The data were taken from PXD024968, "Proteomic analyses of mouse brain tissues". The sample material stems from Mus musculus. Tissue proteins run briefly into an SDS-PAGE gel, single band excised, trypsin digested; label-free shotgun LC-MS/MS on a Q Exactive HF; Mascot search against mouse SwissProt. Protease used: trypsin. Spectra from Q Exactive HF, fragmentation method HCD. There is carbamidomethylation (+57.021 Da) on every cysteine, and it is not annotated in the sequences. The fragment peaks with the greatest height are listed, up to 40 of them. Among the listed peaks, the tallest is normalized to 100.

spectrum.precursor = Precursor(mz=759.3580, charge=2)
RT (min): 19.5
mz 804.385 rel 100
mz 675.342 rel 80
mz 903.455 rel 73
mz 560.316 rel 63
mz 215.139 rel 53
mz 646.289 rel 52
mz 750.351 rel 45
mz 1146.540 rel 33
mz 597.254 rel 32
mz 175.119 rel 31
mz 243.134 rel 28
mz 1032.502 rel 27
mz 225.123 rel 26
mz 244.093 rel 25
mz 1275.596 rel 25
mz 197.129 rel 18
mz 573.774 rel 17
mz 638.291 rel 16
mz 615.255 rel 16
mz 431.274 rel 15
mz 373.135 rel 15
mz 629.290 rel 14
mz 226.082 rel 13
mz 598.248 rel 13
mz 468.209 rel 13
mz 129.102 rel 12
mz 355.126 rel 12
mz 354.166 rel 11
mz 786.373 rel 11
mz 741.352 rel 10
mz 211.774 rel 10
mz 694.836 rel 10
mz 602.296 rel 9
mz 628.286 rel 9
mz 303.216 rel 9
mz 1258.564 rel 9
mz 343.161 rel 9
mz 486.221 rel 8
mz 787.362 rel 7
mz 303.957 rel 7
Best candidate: ELENEVEN[Deamidated]EQKR, 99%
Modifications: deamidation on N8; Precursor mass error: +0.6 ppm; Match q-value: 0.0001; Order taken from the database: none
Fragment annotation:
175.119 → y1
215.139 → a2
225.123 → b2-H2O
226.082 → int. EN-H2O
243.134 → b2
244.093 → int. EN
303.216 → y2
343.161 → int. NEV
354.166 → b3-H2O
355.126 → int. ENE-H2O
373.135 → int. ENE
431.274 → y3
468.209 → b4-H2O
486.221 → b4
560.316 → y4
573.774 → y9++
597.254 → b5-H2O
629.290 → y10-H2O++
638.291 → y10++
675.342 → y5
694.836 → y11++
750.351 → p-H2O++
786.373 → y6-H2O
787.362 → y6-NH3
804.385 → y6
903.455 → y7
1032.502 → y8
1146.540 → y9
1258.564 → y10-NH3